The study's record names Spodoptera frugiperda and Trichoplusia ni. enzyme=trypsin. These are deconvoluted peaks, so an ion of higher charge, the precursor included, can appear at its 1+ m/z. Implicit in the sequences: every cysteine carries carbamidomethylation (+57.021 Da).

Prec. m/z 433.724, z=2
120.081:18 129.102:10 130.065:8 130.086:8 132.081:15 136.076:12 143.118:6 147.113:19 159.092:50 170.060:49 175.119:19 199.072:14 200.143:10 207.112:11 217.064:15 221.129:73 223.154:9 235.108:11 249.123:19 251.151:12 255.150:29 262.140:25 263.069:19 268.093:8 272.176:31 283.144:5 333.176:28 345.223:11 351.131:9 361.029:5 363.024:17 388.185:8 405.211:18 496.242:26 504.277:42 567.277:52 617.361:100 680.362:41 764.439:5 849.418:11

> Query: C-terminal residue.
K, lysine.

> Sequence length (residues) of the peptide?
Peptide length = 7 residues.

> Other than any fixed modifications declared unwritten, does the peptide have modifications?
No, nothing to report.

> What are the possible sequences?
WLAYADK 99%

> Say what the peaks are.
[(567.277, "y5+"), (159.092, "immonium W"), (680.362, "y6+"), (272.176, "a2+"), (333.176, "y3+"), (496.242, "y4+"), (262.140, "y2+"), (147.113, "y1+"), (136.076, "immonium Y"), (129.102, "y1-H2O+"), (130.086, "y1-NH3+")]

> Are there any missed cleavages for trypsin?
Zero missed sites.

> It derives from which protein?
Titin-like (LOC118263722, A0A9R0F3B0, Spodoptera frugiperda), residues 224 to 230 (not unique: other genes encoding it, 2).

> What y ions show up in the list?
y1, y2, y3, y4, y5 and y6.